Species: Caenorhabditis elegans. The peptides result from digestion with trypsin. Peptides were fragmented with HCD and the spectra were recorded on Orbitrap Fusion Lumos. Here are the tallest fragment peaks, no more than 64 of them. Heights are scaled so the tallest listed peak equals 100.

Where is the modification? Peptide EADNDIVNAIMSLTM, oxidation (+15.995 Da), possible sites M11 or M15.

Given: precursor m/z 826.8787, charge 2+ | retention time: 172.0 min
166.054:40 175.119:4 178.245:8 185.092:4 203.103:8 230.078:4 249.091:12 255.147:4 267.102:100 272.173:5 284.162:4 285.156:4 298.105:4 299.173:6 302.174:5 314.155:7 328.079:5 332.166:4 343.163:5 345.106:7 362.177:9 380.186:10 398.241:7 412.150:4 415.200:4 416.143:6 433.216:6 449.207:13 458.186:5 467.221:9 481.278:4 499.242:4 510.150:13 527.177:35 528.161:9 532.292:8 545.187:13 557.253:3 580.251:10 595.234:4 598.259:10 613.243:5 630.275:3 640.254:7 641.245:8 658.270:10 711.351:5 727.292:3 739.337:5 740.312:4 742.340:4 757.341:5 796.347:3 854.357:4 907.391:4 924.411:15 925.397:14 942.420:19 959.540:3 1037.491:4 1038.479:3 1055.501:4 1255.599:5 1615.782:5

Evidence: y1 at 166.054, y2 at 267.102 and y3 at 380.186. Fits M15. Does not fit M11. The peptide is EADNDIVNAIMSLTM[+15.9949]; the site is M15.

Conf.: 0.99
Peak labels: 166.054: y1, 203.103: y2-CH4SO, 230.078: int. DN, 249.091: y2-H2O, 267.102: y2, 284.162: int. SLT-H2O, 285.156: int. VNA, 298.105: b3-H2O, 299.173: int. NAI, 302.174: int. SLT, 314.155: int. IMS-H2O, 332.166: int. IMS, 343.163: int. NDI, 345.106: int. DND, 362.177: y3-H2O, 380.186: y3, 398.241: int. IVNA, 412.150: b4-H2O, 416.143: int. ADND, 433.216: int. MSLT, 449.207: y4-H2O, 467.221: y4, 527.177: b5-H2O, 528.161: b5-NH3, 545.187: b5, 580.251: y5-H2O, 598.259: y5, 630.275: a6, 640.254: b6-H2O, 641.245: b6-NH3, 658.270: b6, 711.351: y6, 740.312: b7-NH3, 757.341: b7, 854.357: b8-NH3, 924.411: b9-H2O, 925.397: b9-NH3, 942.420: b9, 1037.491: b10-H2O, 1038.479: b10-NH3, 1055.501: b10